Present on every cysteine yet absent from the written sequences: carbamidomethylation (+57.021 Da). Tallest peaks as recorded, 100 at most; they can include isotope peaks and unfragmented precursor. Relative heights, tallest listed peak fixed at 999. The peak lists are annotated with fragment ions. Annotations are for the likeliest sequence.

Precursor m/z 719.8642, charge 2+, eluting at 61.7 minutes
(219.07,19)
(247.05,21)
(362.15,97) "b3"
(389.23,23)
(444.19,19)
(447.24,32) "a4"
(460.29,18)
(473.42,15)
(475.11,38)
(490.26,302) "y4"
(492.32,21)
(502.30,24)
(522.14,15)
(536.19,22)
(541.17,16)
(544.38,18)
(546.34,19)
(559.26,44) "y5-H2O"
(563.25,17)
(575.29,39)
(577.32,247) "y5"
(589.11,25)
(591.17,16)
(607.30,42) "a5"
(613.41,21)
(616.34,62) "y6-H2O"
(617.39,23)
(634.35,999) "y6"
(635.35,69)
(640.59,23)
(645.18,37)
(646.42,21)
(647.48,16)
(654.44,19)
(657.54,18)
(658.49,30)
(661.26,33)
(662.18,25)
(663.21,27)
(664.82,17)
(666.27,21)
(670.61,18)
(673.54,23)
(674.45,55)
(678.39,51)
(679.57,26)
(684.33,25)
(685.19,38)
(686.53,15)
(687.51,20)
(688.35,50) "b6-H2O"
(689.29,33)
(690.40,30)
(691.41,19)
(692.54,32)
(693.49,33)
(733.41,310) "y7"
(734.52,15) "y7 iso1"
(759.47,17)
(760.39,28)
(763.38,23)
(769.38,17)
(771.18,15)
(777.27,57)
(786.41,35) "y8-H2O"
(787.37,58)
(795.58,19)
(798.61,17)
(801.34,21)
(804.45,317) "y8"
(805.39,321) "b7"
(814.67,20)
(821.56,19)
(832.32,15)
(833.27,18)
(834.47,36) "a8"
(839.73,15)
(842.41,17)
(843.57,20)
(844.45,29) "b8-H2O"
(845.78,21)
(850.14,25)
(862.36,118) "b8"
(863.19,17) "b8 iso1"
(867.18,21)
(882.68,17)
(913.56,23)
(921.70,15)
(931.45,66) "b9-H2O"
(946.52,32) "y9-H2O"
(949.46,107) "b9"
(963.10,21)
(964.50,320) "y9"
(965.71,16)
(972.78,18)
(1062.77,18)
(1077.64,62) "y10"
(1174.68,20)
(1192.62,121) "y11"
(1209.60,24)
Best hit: FVDLCAVGSPFAR
Assignment confidence: confident, 99%
Formula: C65H99N17O18S
Calculated mass: 1437.7075 Da
Precursor mass error: +4.4 ppm
Intensity explained: 67%
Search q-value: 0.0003
Observed mass: 1437.714 Da

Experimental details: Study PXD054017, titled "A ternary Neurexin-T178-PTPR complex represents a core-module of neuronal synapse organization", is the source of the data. Species listed for the study: Mus musculus and Rattus norvegicus. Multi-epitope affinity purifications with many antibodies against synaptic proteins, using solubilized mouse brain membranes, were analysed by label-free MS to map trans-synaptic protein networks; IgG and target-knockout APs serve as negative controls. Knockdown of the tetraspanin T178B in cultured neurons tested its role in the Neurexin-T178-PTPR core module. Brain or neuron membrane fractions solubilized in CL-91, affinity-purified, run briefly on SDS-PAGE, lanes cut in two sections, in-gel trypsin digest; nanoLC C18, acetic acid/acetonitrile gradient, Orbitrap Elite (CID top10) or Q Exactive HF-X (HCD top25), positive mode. Experimental condition: material: brain membrane fraction; treatment: affinity purification with anti-CAC1E; method: Orbitrap Elite, CID top10. Proteolysis was carried out with trypsin. Ion dissociation was performed by CID. Fragments were measured at unit resolution, so match them within 0.5 m/z.